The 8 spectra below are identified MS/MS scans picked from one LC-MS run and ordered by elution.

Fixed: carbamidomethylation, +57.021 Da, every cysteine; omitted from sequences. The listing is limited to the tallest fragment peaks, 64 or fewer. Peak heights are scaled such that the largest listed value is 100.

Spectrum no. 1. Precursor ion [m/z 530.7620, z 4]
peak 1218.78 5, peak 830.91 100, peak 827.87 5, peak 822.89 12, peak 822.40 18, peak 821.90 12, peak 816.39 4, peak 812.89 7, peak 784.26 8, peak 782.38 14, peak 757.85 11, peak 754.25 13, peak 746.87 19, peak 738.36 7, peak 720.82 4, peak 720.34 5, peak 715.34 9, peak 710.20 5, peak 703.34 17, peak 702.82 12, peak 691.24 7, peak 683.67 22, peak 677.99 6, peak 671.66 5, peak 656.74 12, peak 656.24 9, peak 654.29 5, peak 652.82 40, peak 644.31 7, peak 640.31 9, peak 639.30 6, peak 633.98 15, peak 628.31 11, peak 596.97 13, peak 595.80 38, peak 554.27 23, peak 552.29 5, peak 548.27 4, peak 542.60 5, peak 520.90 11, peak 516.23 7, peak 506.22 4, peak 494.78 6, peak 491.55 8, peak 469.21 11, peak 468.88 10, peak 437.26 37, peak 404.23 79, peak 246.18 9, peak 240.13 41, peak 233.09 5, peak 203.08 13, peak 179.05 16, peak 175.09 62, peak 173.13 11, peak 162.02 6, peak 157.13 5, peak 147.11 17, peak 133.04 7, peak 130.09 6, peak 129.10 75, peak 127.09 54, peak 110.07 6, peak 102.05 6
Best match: AMEKPASTNSDDVRDEKVK
How sure: very high
PTMs: none; Chemical formula: C86H146N26O34S; Bonds covered: 14 of 18; Protein: Glucose-6-phosphate 1-dehydrogenase (G6PD, P11413)
Peak assignments: E immonium = 102.05, y1-H2O = 129.10, y1-NH3 = 130.09, y1 = 147.11, a2 = 175.09, b2 = 203.08, y2 = 246.18, y7++ = 437.26, y8++ = 494.78, y9++ = 552.29, y15+++ = 554.27, y10++ = 595.80, y16+++ = 596.97, b6 = 628.31, y11-NH3++ = 644.31, y11++ = 652.82, y18+++ = 683.67, y12++ = 703.34, b7 = 715.34, y13-NH3++ = 738.36, y13++ = 746.87, y14++ = 782.38, b8 = 816.39, y15-H2O++ = 821.90, y15-NH3++ = 822.40, y15++ = 830.91

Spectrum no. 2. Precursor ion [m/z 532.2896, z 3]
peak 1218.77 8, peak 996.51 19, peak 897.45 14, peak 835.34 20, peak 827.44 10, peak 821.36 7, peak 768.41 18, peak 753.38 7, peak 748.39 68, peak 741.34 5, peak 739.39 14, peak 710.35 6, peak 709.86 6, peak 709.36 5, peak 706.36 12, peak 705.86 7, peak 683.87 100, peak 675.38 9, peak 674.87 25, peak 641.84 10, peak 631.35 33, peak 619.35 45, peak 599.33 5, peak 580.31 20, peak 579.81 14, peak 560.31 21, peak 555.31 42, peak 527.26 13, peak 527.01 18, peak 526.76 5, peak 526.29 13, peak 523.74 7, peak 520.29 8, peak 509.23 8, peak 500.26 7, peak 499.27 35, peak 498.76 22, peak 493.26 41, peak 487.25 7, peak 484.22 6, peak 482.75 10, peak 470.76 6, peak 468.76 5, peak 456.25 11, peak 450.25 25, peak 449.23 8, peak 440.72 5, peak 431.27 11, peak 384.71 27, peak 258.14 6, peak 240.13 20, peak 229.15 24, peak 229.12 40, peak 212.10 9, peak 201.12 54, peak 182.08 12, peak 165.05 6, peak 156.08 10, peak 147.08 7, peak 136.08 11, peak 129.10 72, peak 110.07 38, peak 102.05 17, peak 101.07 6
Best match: VEEKIVEHAEKQR
How sure: very high
PTMs: none; Chemical formula: C68H115N21O23; Bonds covered: 10 of 12; Protein: Elongation factor-like GTPase 1 (EFL1, Q7Z2Z2)
Peak assignments: Q immonium = 101.07, E immonium = 102.05, H immonium = 110.07, a2 = 201.12, b2 = 229.12, int. EK-H2O = 240.13, int. EK = 258.14, y6++ = 384.71, y3 = 431.27, y7-NH3++ = 440.72, y7++ = 449.23, y11+++ = 456.25, b8++ = 482.75, y8++ = 498.76, y12+++ = 499.27, precursor-H2O+++ = 526.29, y9++ = 555.31, y4 = 560.31, b5 = 599.33, y10++ = 619.35, y5 = 631.35, y11-H2O++ = 674.87, y11++ = 683.87, y12-H2O++ = 739.39, y12++ = 748.39, y6 = 768.41, b7 = 827.44, y7 = 897.45, y8 = 996.51

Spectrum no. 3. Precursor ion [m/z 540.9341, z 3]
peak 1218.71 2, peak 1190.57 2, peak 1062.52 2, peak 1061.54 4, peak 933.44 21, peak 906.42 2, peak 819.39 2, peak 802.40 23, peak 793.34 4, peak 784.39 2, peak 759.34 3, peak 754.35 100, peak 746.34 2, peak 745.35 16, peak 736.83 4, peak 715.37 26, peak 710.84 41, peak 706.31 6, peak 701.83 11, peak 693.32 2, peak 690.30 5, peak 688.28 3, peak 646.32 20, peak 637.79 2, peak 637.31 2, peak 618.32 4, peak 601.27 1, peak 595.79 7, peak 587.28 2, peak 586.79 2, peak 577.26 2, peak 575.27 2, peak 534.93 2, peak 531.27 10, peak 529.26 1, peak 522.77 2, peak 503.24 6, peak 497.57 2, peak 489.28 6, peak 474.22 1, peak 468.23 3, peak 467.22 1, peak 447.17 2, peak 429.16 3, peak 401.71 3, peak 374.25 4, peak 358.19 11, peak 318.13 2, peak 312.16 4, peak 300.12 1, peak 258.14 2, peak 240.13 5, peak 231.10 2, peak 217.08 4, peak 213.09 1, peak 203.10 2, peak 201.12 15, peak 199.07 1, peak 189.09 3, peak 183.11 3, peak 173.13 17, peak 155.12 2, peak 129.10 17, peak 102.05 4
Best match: LSETEKMSPEDRAK
How sure: very high
PTMs: none; Chemical formula: C66H113N19O26S; Bonds covered: 11 of 13; Protein: Ubiquitin carboxyl-terminal hydrolase isozyme L1 (UCHL1, P09936)
Peak assignments: E immonium = 102.05, y1-H2O = 129.10, a2 = 173.13, b2-H2O = 183.11, int. SE-CO = 189.09, int. SE-H2O = 199.07, b2 = 201.12, int. ET-CO = 203.10, int. ET-H2O = 213.09, int. SE = 217.08, int. ET = 231.10, int. EK-H2O = 240.13, int. EK = 258.14, int. SET-H2O = 300.12, b3-H2O = 312.16, int. SET = 318.13, y6++ = 358.19, y3 = 374.25, y7++ = 401.71, int. SPED = 429.16, int. SETE = 447.17, y8++ = 467.22, y4 = 489.28, y13+++ = 503.24, y9++ = 531.27, precursor-H2O+++ = 534.93, y10-H2O++ = 586.79, y10-NH3++ = 587.28, y10++ = 595.79, y5 = 618.32, y11-H2O++ = 637.31, y11++ = 646.32, b12-H2O++ = 693.32, y12-H2O++ = 701.83, y12++ = 710.84, y6 = 715.37, y13-H2O++ = 745.35, y13++ = 754.35, y7-H2O = 784.39, y7 = 802.40, b7 = 819.39, b8 = 906.42, y8 = 933.44, y9 = 1061.54, y10 = 1190.57

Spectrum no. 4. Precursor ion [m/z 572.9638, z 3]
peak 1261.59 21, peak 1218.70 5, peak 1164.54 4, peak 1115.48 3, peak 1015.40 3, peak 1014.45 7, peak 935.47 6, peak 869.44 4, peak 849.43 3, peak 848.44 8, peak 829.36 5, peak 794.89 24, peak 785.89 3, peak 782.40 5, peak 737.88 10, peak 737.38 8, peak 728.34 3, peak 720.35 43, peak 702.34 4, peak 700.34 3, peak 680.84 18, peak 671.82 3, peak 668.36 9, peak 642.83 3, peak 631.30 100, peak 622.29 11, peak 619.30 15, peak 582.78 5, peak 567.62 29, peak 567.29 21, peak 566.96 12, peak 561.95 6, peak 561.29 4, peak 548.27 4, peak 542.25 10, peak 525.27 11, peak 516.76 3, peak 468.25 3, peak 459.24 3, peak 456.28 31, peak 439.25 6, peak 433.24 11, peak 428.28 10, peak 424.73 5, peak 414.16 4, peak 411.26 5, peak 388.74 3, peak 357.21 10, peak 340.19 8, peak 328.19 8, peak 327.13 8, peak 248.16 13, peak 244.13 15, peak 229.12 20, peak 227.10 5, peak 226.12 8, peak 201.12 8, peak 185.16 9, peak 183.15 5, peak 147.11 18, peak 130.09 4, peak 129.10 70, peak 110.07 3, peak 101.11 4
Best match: KDLVPDNSKTADNATK
How sure: very high
PTMs: none; Chemical formula: C71H121N21O28; Bonds covered: 14 of 15; Protein: RNA transcription, translation and transport factor protein (RTRAF, Q9Y224)
Peak assignments: a1 = 101.11, y1-H2O = 129.10, y1-NH3 = 130.09, y1 = 147.11, int. DL-CO = 201.12, b2-H2O = 226.12, b2-NH3 = 227.10, int. DL = 229.12, b2 = 244.13, y2 = 248.16, int. PDN = 327.13, int. DLV = 328.19, b3-NH3 = 340.19, b3 = 357.21, int. PDNS = 414.16, y8++ = 424.73, a4 = 428.28, y4 = 433.24, b4-NH3 = 439.25, b4 = 456.28, y9-H2O++ = 459.24, y9++ = 468.25, y10-NH3++ = 516.76, y10++ = 525.27, int. PDNSK = 542.25, y5 = 548.27, precursor-H2O+++ = 566.96, precursor-NH3+++ = 567.29, precursor-NH3+++ iso1 = 567.62, y11++ = 582.78, y6 = 619.30, y12-H2O++ = 622.29, y12++ = 631.30, b12++ = 642.83, b6 = 668.36, y13-H2O++ = 671.82, y13++ = 680.84, y7-H2O = 702.34, y7 = 720.35, y14++ = 737.38, b7 = 782.40, b15++ = 785.89, y15++ = 794.89, y8 = 848.44, b8 = 869.44, y9 = 935.47, y11 = 1164.54, y12 = 1261.59

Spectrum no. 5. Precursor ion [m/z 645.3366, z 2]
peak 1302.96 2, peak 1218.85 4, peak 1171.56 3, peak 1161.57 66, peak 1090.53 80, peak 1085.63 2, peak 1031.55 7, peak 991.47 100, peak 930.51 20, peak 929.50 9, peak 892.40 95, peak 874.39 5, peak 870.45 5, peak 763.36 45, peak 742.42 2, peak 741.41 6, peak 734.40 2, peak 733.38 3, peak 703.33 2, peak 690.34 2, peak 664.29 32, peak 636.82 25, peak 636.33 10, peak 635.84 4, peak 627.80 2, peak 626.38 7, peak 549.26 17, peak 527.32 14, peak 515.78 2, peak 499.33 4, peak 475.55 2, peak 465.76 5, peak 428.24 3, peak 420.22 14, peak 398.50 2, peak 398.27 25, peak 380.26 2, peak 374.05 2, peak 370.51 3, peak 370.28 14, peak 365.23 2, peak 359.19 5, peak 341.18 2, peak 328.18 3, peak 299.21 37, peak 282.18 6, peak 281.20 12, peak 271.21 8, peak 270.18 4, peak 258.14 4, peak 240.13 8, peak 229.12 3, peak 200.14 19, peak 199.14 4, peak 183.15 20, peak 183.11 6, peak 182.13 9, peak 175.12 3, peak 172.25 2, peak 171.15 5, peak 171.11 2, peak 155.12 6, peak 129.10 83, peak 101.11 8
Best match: KAVVEVDESGTR
How sure: very high
PTMs: none; Chemical formula: C53H92N16O21; Bonds covered: 9 of 11; Protein: Plasma serine protease inhibitor (SERPINA5, P05154)
Peak assignments: a1 = 101.11, int. AV = 171.11, int. VV-CO = 171.15, y1 = 175.12, b2-H2O = 182.13, b2-NH3 = 183.11, int. VV = 199.14, b2 = 200.14, int. VE = 229.12, int. AVV = 270.18, a3 = 271.21, b3-H2O = 281.20, b3-NH3 = 282.18, b3 = 299.21, int. VVE = 328.18, a4 = 370.28, b4-H2O = 380.26, b4 = 398.27, y4 = 420.22, b5 = 527.32, y5 = 549.26, b6 = 626.38, precursor-H2O++ = 636.33, precursor-NH3++ = 636.82, y6 = 664.29, b7 = 741.41, y7 = 763.36, b8 = 870.45, y8-H2O = 874.39, y8 = 892.40, y9 = 991.47, y10 = 1090.53, y11 = 1161.57

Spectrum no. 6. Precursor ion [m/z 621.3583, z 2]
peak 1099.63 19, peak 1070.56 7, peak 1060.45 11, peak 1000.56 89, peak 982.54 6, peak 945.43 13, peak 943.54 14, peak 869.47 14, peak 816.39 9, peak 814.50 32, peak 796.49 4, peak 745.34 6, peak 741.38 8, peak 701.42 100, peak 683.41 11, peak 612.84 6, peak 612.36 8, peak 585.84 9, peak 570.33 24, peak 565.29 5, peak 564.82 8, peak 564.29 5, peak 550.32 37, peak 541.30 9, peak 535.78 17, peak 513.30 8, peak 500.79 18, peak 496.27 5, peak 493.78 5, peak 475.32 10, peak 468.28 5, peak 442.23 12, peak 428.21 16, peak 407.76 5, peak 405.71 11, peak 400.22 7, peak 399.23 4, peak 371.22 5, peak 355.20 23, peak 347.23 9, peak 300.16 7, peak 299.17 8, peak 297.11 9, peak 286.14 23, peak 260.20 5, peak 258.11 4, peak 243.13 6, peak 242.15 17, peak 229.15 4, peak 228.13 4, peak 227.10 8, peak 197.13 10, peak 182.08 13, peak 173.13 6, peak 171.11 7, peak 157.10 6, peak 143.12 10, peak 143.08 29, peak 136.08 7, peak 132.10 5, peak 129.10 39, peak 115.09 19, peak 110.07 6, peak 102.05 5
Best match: AAVGELPEKSKL
How sure: very high
PTMs: none; Chemical formula: C55H96N14O18; Bonds covered: 10 of 11
Peak assignments: E immonium = 102.05, a2 = 115.09, int. VG-CO = 129.10, y1 = 132.10, b2 = 143.08, int. AV-CO = 143.12, int. VG = 157.10, int. AV = 171.11, int. PE = 227.10, int. AVG = 228.13, b3 = 242.15, int. EL = 243.13, y2 = 260.20, int. VGE = 286.14, b4 = 299.17, int. GEL = 300.16, y3 = 347.23, int. PEK = 355.20, a5 = 400.22, y7++ = 407.76, b5 = 428.21, int. PEKS = 442.23, y4 = 475.32, y9++ = 500.79, a6 = 513.30, b6 = 541.30, y10++ = 550.32, int. PEKSK = 570.33, y11++ = 585.84, precursor-NH3++ = 612.84, y6-H2O = 683.41, y6 = 701.42, y7-H2O = 796.49, y7 = 814.50, y8 = 943.54, y9 = 1000.56, y10 = 1099.63

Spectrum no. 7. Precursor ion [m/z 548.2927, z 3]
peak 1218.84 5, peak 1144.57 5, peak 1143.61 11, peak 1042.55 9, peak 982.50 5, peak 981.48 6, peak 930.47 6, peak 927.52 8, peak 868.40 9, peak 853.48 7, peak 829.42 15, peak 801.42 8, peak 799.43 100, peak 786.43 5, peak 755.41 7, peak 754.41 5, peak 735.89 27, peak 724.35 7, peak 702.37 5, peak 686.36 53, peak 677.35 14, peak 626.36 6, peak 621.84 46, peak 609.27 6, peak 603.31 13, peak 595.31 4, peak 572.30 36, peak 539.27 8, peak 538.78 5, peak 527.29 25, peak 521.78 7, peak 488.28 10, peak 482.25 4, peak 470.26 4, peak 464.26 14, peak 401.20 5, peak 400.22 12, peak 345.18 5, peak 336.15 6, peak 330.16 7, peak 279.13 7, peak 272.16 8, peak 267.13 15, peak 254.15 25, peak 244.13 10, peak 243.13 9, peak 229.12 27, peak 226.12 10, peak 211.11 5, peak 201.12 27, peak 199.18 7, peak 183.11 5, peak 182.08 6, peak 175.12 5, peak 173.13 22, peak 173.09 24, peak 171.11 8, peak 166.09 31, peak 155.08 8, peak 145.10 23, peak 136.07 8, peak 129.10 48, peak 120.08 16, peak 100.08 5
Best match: ATVEVTDKPVDEALR
How sure: very high
PTMs: none; Chemical formula: C70H119N19O26; Bonds covered: 11 of 14; Protein: Heme-binding protein 1 (HEBP1, Q9NRV9)
Peak assignments: a2 = 145.10, b2-H2O = 155.08, b2 = 173.09, int. TV-CO = 173.13, y1 = 175.12, int. TV-H2O = 183.11, int. TV = 201.12, int. VE-H2O = 211.11, int. VE = 229.12, int. DK = 244.13, b3-H2O = 254.15, b3 = 272.16, int. TVE = 330.16, int. TDK = 345.18, y7++ = 400.22, b4 = 401.20, y8++ = 464.26, b5-H2O = 482.25, y4 = 488.28, y9++ = 521.78, y10++ = 572.30, y5 = 603.31, y11++ = 621.84, y12-H2O++ = 677.35, y12++ = 686.36, y6 = 702.37, y13++ = 735.89, y7 = 799.43, y8 = 927.52, y9 = 1042.55, y10 = 1143.61

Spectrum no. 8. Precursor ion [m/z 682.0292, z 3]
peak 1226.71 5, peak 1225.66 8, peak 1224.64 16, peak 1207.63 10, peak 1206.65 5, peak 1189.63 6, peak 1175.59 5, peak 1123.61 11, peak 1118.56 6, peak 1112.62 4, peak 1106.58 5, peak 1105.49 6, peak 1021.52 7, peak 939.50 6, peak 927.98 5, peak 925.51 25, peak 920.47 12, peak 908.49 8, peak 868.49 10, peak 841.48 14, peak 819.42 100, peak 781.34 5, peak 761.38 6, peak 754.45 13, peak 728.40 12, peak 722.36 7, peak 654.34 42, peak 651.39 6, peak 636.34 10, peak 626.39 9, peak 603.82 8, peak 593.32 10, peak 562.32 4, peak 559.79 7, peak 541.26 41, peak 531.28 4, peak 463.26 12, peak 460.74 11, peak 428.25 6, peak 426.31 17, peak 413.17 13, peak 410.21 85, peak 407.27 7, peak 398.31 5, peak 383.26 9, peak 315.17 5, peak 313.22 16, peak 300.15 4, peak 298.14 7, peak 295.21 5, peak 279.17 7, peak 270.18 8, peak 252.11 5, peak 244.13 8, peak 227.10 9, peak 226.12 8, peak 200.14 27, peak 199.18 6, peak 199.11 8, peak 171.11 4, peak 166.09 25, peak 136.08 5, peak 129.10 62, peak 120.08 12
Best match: AKIIAEGANGPTTPEADKIF via the M+1 peak
How sure: high
PTMs: none; Chemical formula: C91H147N23O30; Bonds covered: 15 of 19
Peak assignments: F immonium = 120.08, y1 = 166.09, int. PT-CO = 171.11, int. PT = 199.11, b2 = 200.14, int. PE = 227.10, int. DK = 244.13, y2 = 279.17, b3-H2O = 295.21, int. PEA = 298.14, int. PTT = 300.15, b3 = 313.22, a4 = 398.31, y3 = 407.27, y7++ = 410.21, int. PEAD = 413.17, b4 = 426.31, int. ADKI = 428.25, y8++ = 460.74, b10++ = 463.26, int. PEADK = 541.26, y10++ = 559.79, b12++ = 562.32, y5 = 593.32, b13-H2O++ = 603.82, b6 = 626.39, int. PEADKI = 654.34, y6 = 722.36, b8 = 754.45, y7 = 819.42, b9 = 868.49, b10-NH3 = 908.49, y8 = 920.47, b10 = 925.51, b19++ = 939.50, y9 = 1021.52, b12-NH3 = 1106.58, y10 = 1118.56, b12 = 1123.61, y11 = 1175.59, b13-H2O = 1206.65, b13-NH3 = 1207.63, b13 = 1224.64

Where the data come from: The biological source of the sample is Homo sapiens. Note that fragmentation was by HCD.